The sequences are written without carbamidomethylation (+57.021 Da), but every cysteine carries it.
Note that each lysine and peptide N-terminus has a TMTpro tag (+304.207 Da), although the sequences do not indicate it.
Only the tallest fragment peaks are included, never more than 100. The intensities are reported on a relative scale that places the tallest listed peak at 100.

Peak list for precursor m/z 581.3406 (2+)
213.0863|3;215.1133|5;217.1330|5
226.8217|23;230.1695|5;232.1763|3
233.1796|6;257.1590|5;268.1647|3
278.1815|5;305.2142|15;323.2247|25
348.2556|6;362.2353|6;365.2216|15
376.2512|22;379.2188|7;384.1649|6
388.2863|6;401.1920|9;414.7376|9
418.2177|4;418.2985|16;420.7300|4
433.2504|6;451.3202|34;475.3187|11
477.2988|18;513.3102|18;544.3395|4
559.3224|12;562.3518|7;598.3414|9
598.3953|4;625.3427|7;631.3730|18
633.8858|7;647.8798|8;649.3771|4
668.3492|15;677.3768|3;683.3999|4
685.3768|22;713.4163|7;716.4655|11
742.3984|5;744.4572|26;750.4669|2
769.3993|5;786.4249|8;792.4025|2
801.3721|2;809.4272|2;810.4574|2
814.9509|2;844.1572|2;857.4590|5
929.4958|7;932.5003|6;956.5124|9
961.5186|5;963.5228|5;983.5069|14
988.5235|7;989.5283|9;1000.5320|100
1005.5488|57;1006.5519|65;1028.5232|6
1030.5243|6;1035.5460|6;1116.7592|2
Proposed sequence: ATPGLWGR (confidence 0.90)
Molecular formula: C47[13C]7H85N13[15N]2O13 | Calculated mass: 1160.6627 Da | Bonds covered: 4 of 7 | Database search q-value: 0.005 | Protein match: Uncharacterized protein (Bd2436, Q6MKF8)
Labelled peaks:
mz,ion
215.11,y2-NH3
305.21,cleaved tag
348.26,a1
376.25,b1
401.19,y3-NH3
418.22,y3
477.30,b2
631.37,b4
668.35,y6-NH3
685.38,y6
716.47,a5
744.46,b5
769.40,y7-NH3
786.42,y7

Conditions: Sampled organism(s): Bdellovibrio bacteriovorus HD100. Conditions of this sample: strain: HD100 and K-12 MG1655; material: cell pellet; genotype: wild type; medium: Ca/HEPES buffer. Peptides were produced with trypsin as the protease. For these measurements the instrument was Orbitrap Fusion Lumos.